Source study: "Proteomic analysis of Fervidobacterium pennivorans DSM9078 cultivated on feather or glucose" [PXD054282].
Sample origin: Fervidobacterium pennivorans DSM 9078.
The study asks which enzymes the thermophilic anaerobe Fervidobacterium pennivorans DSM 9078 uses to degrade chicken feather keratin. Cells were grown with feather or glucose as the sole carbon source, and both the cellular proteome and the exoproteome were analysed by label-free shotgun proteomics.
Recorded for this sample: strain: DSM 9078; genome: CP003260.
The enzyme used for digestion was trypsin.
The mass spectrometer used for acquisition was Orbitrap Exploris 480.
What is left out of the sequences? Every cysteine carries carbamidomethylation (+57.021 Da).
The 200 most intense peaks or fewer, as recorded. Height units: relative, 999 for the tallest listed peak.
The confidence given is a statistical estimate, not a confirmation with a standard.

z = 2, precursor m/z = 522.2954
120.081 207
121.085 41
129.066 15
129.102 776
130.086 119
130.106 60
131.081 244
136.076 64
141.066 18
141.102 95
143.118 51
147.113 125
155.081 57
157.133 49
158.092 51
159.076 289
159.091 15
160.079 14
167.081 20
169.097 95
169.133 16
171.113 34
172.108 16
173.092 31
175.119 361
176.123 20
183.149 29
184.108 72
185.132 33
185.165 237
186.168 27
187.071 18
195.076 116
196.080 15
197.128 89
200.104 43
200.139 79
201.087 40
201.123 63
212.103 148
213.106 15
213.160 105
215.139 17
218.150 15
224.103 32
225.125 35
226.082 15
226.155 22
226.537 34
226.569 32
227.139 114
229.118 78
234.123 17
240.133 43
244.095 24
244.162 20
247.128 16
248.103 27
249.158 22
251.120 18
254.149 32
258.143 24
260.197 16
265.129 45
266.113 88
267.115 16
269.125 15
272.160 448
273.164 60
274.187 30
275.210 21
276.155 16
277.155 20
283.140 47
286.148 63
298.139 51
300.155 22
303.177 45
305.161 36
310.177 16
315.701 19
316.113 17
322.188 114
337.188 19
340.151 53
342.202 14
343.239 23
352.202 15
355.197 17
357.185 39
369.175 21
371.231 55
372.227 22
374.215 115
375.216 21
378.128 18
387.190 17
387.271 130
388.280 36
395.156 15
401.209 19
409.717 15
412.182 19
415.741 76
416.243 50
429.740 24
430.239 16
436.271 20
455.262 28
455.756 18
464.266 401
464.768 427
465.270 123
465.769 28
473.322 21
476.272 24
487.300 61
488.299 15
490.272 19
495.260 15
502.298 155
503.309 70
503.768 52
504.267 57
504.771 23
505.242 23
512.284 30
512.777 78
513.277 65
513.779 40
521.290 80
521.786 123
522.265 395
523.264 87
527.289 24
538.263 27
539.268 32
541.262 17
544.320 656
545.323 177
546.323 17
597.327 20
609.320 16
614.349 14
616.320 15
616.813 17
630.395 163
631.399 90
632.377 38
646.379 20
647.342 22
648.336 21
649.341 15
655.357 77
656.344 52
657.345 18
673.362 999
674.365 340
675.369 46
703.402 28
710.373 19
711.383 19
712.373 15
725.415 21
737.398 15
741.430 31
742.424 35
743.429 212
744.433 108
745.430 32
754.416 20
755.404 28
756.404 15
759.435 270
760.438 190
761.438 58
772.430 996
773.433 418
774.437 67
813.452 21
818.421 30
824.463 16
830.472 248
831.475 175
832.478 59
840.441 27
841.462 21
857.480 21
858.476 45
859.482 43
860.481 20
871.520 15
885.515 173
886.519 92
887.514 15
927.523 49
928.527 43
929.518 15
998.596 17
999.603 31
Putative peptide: SAIVEGLAQR [99%]
Molecular formula: C44H78N14O15; Theoretical neutral mass: 1042.5771 Da; Precursor mass error: -0.8 ppm; Bond coverage: 8 of 9; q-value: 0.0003; Protein match: ATPase with chaperone activity, ATP-binding subunit (Ferpe_0424, H9UAM1); Residues: 222-231; Species: Fervidobacterium pennivorans
Fragment assignments: 175.12: y1+, 303.18: y2+, 374.22: y3+, 487.30: y4+, 544.32: y5+, 673.36: y6+, 337.19: y6++, 772.43: y7+, 885.52: y8+, 159.08: b2+, 272.16: b3+, 371.23: b4+, 158.09: y1-NH3+, 286.15: y2-NH3+, 357.19: y3-NH3+, 527.29: y5-NH3+, 655.36: y6-H2O+, 754.42: y7-H2O+, 755.40: y7-NH3+, 141.07: b2-H2O+, 254.15: b3-H2O+, 131.08: a2+, 244.16: a3+, 143.12: GL-CO internal, 171.11: GL internal, 172.11: AQ-CO internal, 185.17: IV-CO internal, 187.07: EG internal, 200.10: AQ internal, 201.12: VE-CO internal, 213.16: IV internal, 229.12: VE internal, 300.16: EGL internal, 342.20: IVE internal, 160.08: b2+ M+1, 176.12: y1+ M+1, 186.17: IV-CO internal M+1, 273.16: b3+ M+1, 375.22: y3+ M+1, 488.30: y4+ M+1, 545.32: y5+ M+1, 546.32: y5+ M+2, 674.37: y6+ M+1, 675.37: y6+ M+2, 756.40: y7-NH3+ M+1, 773.43: y7+ M+1, 774.44: y7+ M+2, 886.52: y8+ M+1